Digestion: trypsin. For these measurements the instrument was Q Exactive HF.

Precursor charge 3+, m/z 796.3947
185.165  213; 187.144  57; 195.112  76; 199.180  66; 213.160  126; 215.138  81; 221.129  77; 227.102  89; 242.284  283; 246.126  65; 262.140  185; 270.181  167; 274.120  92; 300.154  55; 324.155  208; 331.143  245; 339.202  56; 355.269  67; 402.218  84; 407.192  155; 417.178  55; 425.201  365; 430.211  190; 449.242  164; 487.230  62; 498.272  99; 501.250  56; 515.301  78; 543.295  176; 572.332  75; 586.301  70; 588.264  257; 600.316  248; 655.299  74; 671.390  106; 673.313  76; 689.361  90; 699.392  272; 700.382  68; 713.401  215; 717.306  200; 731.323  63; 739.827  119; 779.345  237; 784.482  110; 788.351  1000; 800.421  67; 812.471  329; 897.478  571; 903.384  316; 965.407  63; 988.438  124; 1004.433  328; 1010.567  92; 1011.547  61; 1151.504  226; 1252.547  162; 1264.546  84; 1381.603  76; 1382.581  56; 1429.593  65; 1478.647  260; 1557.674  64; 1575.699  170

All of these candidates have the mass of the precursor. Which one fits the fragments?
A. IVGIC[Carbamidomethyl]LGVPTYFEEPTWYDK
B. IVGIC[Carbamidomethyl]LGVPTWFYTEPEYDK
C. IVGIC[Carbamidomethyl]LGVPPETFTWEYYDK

Answer C: IVGIC[Carbamidomethyl]LGVPPETFTWEYYDK.

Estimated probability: 99%
What each peak is:
m/z 185.165: a2
m/z 195.112: int PP
m/z 213.160: b2
m/z 227.102: int PE
m/z 246.126: int IC[Carbamidomethyl]-CO
m/z 262.140: y2
m/z 270.181: b3
m/z 274.120: int IC[Carbamidomethyl]
m/z 324.155: int PPE
m/z 331.143: int GIC[Carbamidomethyl]
m/z 407.192: y3-H2O
m/z 417.178: int TWE
m/z 425.201: y3
m/z 430.211: int VGIC[Carbamidomethyl]
m/z 515.301: a5
m/z 543.295: b5
m/z 588.264: y4
m/z 713.401: b7
m/z 717.306: y5
m/z 739.827: y11++
m/z 779.345: y12-H2O++
m/z 788.351: y12++
m/z 812.471: b8
m/z 903.384: y6
m/z 1004.433: y7
m/z 1151.504: y8
m/z 1252.547: y9
m/z 1381.603: y10
m/z 1478.647: y11
m/z 1557.674: y12-H2O
m/z 1575.699: y12